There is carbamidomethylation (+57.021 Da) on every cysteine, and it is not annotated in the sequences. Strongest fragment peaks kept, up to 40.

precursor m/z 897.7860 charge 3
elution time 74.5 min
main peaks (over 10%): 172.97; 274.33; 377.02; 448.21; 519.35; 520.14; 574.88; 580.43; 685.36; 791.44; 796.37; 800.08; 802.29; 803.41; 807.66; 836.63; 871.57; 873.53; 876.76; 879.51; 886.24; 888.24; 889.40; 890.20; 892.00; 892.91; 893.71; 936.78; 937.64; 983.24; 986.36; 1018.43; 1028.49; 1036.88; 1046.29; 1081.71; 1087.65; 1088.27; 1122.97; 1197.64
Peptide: [+43.0058]-EFGAATTVSWPVGQGGKGNEGVTATVK
Confidence in the match: toss-up
Explained peaks: 800.08 y17^2+; 892.91 y18^2+; 936.78 y19^2+; 986.36 y20^2+; 1036.88 y21^2+; 1122.97 y23^2+; 172.97 b1; 377.02 b3; 448.21 b4; 802.29 b8-H2O; 889.40 b9-H2O; 519.35 y5 or b5; 892.00 parent-H2O^3+

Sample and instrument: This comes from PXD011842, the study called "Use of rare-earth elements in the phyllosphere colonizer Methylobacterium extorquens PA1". Organism: Methylorubrum extorquens PA1. The sample: strain: PA1; material: bacterial cells; setting: in planta (Arabidopsis thaliana phyllosphere). The proteins underwent trypsin digestion. These are HCD spectra acquired on Orbitrap Fusion. The fragment scans are low resolution (about ±0.5 m/z).